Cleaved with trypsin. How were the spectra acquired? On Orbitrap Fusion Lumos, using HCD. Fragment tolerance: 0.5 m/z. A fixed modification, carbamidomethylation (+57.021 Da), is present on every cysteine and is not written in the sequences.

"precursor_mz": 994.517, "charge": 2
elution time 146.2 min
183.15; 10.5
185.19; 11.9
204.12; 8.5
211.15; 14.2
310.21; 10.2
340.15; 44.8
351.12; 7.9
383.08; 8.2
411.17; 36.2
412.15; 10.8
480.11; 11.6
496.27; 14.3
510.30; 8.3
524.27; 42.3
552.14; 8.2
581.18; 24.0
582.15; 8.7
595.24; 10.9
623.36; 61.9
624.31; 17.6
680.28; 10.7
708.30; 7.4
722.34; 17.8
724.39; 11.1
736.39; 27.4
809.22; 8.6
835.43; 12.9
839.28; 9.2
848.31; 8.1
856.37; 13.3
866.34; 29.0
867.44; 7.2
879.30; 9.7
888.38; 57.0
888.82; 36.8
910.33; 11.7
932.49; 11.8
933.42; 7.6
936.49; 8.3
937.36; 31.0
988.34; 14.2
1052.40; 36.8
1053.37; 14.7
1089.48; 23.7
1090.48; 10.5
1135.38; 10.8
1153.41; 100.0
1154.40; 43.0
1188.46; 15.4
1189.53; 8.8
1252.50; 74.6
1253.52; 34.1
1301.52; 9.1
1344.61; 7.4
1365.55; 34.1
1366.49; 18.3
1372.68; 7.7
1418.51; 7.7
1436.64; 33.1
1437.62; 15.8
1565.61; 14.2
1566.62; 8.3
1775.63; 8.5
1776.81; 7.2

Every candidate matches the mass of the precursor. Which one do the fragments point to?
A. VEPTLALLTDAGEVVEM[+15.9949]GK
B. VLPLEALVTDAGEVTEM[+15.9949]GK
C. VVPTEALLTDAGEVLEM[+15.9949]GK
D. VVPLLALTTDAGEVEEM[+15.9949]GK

VLPLEALVTDAGEVTEM[+15.9949]GK, candidate B. Looking at matched b and y ions, we get 5 for A, 22 for B, 3 for C and 4 for D.

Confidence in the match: secure
Ions assigned:
- 1153.41: y11
- 1252.50: y12
- 623.36: b6
- 888.38: y17^2
- 1154.40: y11 M+1
- 524.27: a5
- 1052.40: y10
- 1365.55: y13
- 1253.52: y12 M+1
- 1436.64: y14
- 937.36: y9
- 866.34: y8
- 736.39: b7
- 581.18: y5
- 1366.49: y13 M+1
- 624.31: b6 M+1
- 1437.62: y14 M+1
- 1053.37: y10 M+1
- 1565.61: y15
- 835.43: b8
- 185.19: a2
- 480.11: y4
- 595.24: a6
- 1135.38: y11-H2O
- 680.28: y6
- 310.21: b3
- 582.15: y5 M+1
- 809.22: y7
- 204.12: y2
- 936.49: b9
- 1566.62: y15 M+1
- 552.14: b5
- 848.31: y8-H2O
- 351.12: y3
- 1418.51: y14-H2O
- 708.30: a7
- 867.44: y8 M+1